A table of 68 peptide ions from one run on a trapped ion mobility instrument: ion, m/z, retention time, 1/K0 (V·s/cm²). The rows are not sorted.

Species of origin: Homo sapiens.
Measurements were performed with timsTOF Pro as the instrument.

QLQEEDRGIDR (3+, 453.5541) RT 21.5 min; 1/K0 = 0.763
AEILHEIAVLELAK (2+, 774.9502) RT 77.2 min; 1/K0 = 1.076
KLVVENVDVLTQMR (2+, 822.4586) RT 62.8 min; 1/K0 = 1.097
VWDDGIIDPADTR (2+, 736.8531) RT 62.0 min; 1/K0 = 1.023
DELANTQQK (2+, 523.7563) RT 15.4 min; 1/K0 = 0.845
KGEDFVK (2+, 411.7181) RT 7.6 min; 1/K0 = 0.773
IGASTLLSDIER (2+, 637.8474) RT 67.5 min; 1/K0 = 0.970
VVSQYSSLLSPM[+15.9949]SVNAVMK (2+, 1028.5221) RT 73.0 min; 1/K0 = 1.212
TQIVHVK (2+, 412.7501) RT 13.0 min; 1/K0 = 0.787
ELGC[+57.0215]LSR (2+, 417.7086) RT 26.6 min; 1/K0 = 0.778
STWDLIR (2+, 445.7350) RT 42.9 min; 1/K0 = 0.792
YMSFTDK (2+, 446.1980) RT 32.8 min; 1/K0 = 0.788
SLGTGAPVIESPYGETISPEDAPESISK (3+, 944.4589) RT 73.0 min; 1/K0 = 1.033
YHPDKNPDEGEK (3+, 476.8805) RT 3.9 min; 1/K0 = 0.818
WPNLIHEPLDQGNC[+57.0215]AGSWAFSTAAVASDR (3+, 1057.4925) RT 84.3 min; 1/K0 = 1.064
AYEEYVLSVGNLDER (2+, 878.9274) RT 68.7 min; 1/K0 = 1.117
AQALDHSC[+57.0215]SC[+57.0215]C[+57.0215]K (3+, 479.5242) RT 8.7 min; 1/K0 = 0.757
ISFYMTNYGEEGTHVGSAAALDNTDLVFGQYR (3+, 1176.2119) RT 85.3 min; 1/K0 = 1.135
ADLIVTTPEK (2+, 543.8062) RT 41.2 min; 1/K0 = 0.876
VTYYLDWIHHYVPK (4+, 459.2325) RT 70.4 min; 1/K0 = 0.780
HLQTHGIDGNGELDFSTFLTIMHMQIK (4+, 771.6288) RT 95.2 min; 1/K0 = 1.019
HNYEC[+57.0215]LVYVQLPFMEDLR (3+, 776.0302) RT 94.7 min; 1/K0 = 0.914
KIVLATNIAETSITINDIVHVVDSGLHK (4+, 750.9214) RT 98.2 min; 1/K0 = 0.983
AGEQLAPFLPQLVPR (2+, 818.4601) RT 87.8 min; 1/K0 = 1.061
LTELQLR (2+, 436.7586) RT 40.2 min; 1/K0 = 0.815
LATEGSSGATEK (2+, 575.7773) RT 13.1 min; 1/K0 = 0.884
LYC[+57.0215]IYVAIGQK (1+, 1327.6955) RT 63.5 min; 1/K0 = 0.773
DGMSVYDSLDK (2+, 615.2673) RT 50.6 min; 1/K0 = 0.910
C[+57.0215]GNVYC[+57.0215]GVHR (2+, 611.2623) RT 18.2 min; 1/K0 = 0.914
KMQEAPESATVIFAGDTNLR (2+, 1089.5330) RT 59.0 min; 1/K0 = 1.237
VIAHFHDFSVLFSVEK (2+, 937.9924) RT 72.0 min; 1/K0 = 1.209
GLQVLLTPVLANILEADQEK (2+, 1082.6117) RT 107.1 min; 1/K0 = 1.252
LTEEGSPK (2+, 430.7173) RT 9.3 min; 1/K0 = 0.799
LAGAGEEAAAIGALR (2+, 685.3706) RT 54.5 min; 1/K0 = 0.968
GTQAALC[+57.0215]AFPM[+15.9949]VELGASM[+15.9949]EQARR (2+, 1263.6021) RT 86.5 min; 1/K0 = 1.324
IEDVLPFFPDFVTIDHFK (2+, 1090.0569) RT 104.4 min; 1/K0 = 1.238
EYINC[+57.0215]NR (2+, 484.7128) RT 18.9 min; 1/K0 = 0.818
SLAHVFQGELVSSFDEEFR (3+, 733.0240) RT 83.1 min; 1/K0 = 0.917
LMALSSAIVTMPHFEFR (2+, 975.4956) RT 88.8 min; 1/K0 = 1.287
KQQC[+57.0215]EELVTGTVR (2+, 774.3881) RT 29.2 min; 1/K0 = 1.016
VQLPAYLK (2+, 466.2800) RT 51.7 min; 1/K0 = 0.879
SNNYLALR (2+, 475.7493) RT 38.7 min; 1/K0 = 0.835
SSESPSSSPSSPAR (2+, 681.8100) RT 16.9 min; 1/K0 = 0.941
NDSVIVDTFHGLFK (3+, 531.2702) RT 79.6 min; 1/K0 = 0.837
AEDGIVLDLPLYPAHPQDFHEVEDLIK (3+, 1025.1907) RT 96.1 min; 1/K0 = 1.068
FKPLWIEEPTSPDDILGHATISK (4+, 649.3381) RT 78.7 min; 1/K0 = 0.912
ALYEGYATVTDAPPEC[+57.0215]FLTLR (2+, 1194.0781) RT 87.1 min; 1/K0 = 1.292
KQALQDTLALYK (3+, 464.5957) RT 46.5 min; 1/K0 = 0.788
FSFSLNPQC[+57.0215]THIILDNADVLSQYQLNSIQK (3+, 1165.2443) RT 96.0 min; 1/K0 = 1.130
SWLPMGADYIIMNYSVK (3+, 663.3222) RT 98.3 min; 1/K0 = 0.966
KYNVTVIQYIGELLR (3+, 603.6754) RT 95.9 min; 1/K0 = 0.868
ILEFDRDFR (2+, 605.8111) RT 51.3 min; 1/K0 = 0.942
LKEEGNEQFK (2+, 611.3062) RT 17.7 min; 1/K0 = 0.918
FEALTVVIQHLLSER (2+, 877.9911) RT 102.1 min; 1/K0 = 1.159
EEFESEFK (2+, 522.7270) RT 37.3 min; 1/K0 = 0.858
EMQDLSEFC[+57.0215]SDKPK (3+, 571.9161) RT 41.9 min; 1/K0 = 0.879
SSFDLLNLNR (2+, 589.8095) RT 68.5 min; 1/K0 = 0.916
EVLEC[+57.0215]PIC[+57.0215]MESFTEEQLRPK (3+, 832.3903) RT 72.8 min; 1/K0 = 1.040
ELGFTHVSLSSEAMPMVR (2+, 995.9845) RT 71.3 min; 1/K0 = 1.184
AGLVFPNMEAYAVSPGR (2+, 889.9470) RT 78.0 min; 1/K0 = 1.130
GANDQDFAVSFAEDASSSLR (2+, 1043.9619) RT 79.4 min; 1/K0 = 1.167
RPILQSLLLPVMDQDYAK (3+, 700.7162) RT 88.4 min; 1/K0 = 0.963
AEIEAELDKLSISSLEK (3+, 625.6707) RT 73.7 min; 1/K0 = 0.915
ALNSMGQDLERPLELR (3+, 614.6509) RT 61.1 min; 1/K0 = 0.911
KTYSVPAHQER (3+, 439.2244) RT 13.0 min; 1/K0 = 0.807
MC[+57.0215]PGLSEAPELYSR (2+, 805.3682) RT 55.3 min; 1/K0 = 1.047
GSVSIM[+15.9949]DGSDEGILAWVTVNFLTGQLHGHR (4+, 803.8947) RT 104.7 min; 1/K0 = 0.973
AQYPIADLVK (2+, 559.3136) RT 58.2 min; 1/K0 = 0.903